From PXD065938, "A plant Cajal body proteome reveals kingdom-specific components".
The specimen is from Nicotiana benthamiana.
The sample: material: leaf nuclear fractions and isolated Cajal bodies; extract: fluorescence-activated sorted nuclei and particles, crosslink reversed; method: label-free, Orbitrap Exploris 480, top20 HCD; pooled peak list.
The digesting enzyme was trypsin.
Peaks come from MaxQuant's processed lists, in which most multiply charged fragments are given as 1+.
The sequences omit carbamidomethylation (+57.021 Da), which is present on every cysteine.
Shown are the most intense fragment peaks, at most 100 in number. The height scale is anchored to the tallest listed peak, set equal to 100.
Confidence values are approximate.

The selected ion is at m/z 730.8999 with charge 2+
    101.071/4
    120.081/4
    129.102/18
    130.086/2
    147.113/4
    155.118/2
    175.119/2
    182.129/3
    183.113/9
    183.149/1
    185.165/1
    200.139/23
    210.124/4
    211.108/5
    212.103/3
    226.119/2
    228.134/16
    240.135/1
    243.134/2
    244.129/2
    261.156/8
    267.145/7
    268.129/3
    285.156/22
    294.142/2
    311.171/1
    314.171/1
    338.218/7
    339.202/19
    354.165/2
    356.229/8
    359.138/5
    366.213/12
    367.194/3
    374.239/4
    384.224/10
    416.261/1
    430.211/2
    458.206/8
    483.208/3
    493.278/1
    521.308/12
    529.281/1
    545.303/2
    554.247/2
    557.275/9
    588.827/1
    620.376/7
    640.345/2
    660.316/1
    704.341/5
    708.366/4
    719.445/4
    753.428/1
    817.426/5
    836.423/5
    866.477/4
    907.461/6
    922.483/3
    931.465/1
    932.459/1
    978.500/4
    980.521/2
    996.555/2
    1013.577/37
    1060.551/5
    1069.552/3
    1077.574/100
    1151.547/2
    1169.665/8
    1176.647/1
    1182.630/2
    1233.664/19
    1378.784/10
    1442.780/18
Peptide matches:
  QVGVPNM[Oxidation]VVFLNK - 0.99
Modifications: oxidation on M7
Elemental formula: C66H109N17O18S
Theoretical neutral mass: 1459.7857 Da
Error: -0.3 ppm
Share of listed intensity explained: 76%
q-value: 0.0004
Precursor neutral mass: 1459.785 Da
Residues the ladder does not order: Q1-V2
Annotation: 147.113 = y1 | 261.156 = y2 | 374.239 = y3 | 521.308 = y4 | 620.376 = y5 | 719.445 = y6 | 866.477 = y7 | 980.521 = y8 | 1077.574 = y9 | 1176.647 = y10 | 588.827 = y10++ | 1233.664 = y11 | 228.134 = b2 | 285.156 = b3 | 384.224 = b4 | 129.102 = y1-H2O | 130.086 = y1-NH3 | 244.129 = y2-NH3 | 356.229 = y3-H2O | 1013.577 = y9-CH4SO | 1060.551 = y9-NH3 | 1169.665 = y11-CH4SO | 210.124 = b2-H2O | 211.108 = b2-NH3 | 267.145 = b3-H2O | 268.129 = b3-NH3 | 366.213 = b4-H2O | 367.194 = b4-NH3 | 922.483 = b9-H2O | 1069.552 = b10-H2O | 1182.630 = b11-H2O | 101.071 = a1 | 200.139 = a2 | 212.103 = internal PN | 311.171 = internal VPN | 359.138 = internal PNM[Oxidation] | 458.206 = internal VPNM[Oxidation] | 557.275 = internal PNM[Oxidation]VV | 704.341 = internal PNM[Oxidation]VVF | 120.081 = immonium F